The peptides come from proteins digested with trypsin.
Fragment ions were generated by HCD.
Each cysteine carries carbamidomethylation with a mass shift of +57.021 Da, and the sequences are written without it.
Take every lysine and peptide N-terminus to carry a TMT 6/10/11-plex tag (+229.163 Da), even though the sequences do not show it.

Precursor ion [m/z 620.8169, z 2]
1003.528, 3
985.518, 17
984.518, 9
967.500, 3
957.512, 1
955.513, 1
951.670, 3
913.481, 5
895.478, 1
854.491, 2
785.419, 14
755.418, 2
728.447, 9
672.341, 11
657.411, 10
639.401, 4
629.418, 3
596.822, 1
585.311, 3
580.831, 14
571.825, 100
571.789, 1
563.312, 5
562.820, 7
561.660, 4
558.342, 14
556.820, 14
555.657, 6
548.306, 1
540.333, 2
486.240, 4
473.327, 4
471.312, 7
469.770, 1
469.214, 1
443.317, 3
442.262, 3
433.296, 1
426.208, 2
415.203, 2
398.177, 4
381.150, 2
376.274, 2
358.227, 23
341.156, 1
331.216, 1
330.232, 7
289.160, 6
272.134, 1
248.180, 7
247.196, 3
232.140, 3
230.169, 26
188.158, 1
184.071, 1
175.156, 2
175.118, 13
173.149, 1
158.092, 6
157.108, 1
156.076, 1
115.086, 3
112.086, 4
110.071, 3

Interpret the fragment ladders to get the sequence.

The neutral mass is 1239.619 Da for the 2+ precursor at m/z 620.8169.

Take water plus a proton (19.018) as the start and read the y series from the C-terminus:
y1 175.118: +156.100 = R
y2 232.140: +57.022 = G
y3 289.160: +57.020 = G
Interval from the last y ion to the full peptide (MH+): 951.47 = a gap (residues unknown)

b ions read from the N-terminal end; the starting point is a proton (1.007):
b1 358.227: +357.220 = Q with the terminal +229.16
b2 471.312: +113.085 = L/I
b3 558.342: +87.030 = S
b4 657.411: +99.069 = V
b5 728.447: +71.036 = A

From b 728.447, y 289.160 and the neutral mass: 224.03 = a gap (residues unknown)

From these steps alone: QLSVA[gap 224.03]GGR. Each L may be isoleucine.

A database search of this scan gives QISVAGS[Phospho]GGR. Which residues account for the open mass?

- GS[Phospho]: calculated 224.020, observed 224.03
The peptide's calculated mass is 1239.618 Da.

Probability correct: 99%
Labelled peaks: 175.118 y1 +R, 232.140 y2 +G, 289.160 y3 +G, 358.227 b1 +Q, 471.312 b2 +I, 558.342 b3 +S, 657.411 b4 +V, 728.447 b5 +A, 157.108 y1-H2O, 158.092 y1-NH3, 272.134 y3-NH3, 415.203 y5-H3PO4, 486.240 y6-H3PO4, 585.311 y7-H3PO4, 672.341 y8-H3PO4, 785.419 y9-H3PO4, 540.333 b3-H2O, 639.401 b4-H2O, 854.491 b7-H3PO4, 330.232 a1, 443.317 a2, 629.418 a4, 571.825 p-H3PO4 2+, 112.086 imm. R-NH3, 230.169 intact tag